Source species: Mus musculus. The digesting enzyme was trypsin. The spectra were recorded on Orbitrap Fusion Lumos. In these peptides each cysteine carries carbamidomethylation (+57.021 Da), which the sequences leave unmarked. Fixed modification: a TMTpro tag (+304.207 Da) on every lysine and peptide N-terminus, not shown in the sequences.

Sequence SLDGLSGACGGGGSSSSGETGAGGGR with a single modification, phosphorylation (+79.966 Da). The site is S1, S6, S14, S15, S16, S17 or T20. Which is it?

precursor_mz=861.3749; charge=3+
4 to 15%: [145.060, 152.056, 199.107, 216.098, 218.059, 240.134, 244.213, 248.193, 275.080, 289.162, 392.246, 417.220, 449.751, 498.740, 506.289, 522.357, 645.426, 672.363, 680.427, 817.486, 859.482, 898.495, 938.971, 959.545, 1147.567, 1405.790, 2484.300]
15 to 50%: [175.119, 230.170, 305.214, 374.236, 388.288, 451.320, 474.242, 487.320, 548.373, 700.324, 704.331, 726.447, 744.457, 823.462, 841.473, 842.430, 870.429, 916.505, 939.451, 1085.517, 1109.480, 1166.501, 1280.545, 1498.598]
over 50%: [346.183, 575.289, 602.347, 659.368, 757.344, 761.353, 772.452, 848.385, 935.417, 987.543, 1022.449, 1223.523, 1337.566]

The observation of b3 at 700.324, b4 at 757.344 and b5 at 870.429 is consistent with S1 and inconsistent with S6. Evidence: b4 at 757.344, y15 at 1223.523 and y17 at 1337.566. Fits S1. Does not fit S14. b4 at 757.344, y12 at 1022.449 and y17 at 1337.566: consistent with S1, not with S15. Localized to S1: S(ph)LDGLSGACGGGGSSSSGETGAGGGR.

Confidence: secure
Annotation: 145.06 is int(SG) | 175.12 is y1 | 216.10 is int(SGA) | 218.06 is int(CG) | 275.08 is int(CGG) | 289.16 is y3 | 305.21 is whole tag | 346.18 is y4 | 417.22 is y5 | 474.24 is y6 | 487.32 is b2-H3PO4 | 575.29 is y7 | 602.35 is b3-H3PO4 | 659.37 is b4-H3PO4 | 700.32 is b3 | 704.33 is y8 | 757.34 is b4 | 761.35 is y9 | 772.45 is b5-H3PO4 | 842.43 is a5 | 848.39 is y10 | 859.48 is b6-H3PO4 | 870.43 is b5 | 916.51 is b7-H3PO4 | 935.42 is y11 | 939.45 is b6-H2O | 987.54 is b8-H3PO4 | 1022.45 is y12 | 1085.52 is b8 | 1109.48 is y13 | 1147.57 is b9-H3PO4 | 1166.50 is y14 | 1223.52 is y15 | 1280.55 is y16 | 1337.57 is y17